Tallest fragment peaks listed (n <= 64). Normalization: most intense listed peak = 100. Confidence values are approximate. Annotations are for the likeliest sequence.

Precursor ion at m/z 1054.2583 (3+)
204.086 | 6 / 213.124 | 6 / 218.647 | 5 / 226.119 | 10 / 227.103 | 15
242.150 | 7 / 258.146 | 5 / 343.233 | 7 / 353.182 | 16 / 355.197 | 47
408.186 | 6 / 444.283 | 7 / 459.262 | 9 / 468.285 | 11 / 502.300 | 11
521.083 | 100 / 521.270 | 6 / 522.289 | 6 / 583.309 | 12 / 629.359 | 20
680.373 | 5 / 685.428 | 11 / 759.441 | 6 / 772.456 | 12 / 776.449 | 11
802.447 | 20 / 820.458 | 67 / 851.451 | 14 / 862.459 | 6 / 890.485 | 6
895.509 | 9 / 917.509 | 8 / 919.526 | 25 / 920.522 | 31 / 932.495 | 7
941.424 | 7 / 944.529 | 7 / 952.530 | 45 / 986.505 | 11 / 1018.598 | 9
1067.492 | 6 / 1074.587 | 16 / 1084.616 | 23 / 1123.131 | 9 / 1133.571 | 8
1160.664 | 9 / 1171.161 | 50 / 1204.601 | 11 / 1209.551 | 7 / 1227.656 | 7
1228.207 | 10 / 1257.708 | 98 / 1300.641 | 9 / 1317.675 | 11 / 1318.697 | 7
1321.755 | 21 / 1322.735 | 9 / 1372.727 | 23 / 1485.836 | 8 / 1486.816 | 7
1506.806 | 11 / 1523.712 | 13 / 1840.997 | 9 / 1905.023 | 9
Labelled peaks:
1257.708 y11
820.458 b7
1171.161 y21++
355.197 int PEK
952.530 b17++
920.522 y16++
1372.727 y12
1321.755 b12
802.447 b7-H2O
629.359 y11++
353.182 b3
227.103 int PE
851.451 y7
583.309 int PEKLD
502.300 int PPPPL
468.285 int PEKL
226.119 int QP
459.262 b8++
1160.664 y10
1485.836 y13
917.509 b8
242.150 int LQ
522.289 y4
258.146 int EK
Suggested sequence: [Gln->pyro-Glu]-QLQPEKLPPPPLPEKLDPPIVTLDDLFK
Confidence in the match: good, 90%
Molecular formula: C150H238N32O42
Theoretical neutral mass: 3159.7471 Da
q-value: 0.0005
Measured neutral mass: 3159.753 Da
Order not fixed by the main ion series: Q1-Q3, P4-L7, P9-L12, P13-K15, P19-V21, T22-D24, D25-K28

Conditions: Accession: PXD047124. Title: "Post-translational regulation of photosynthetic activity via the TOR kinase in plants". Organism: Nicotiana benthamiana. Experimental condition: material: leaf. Protease for the digest: trypsin. Run on Q Exactive, fragmented with HCD.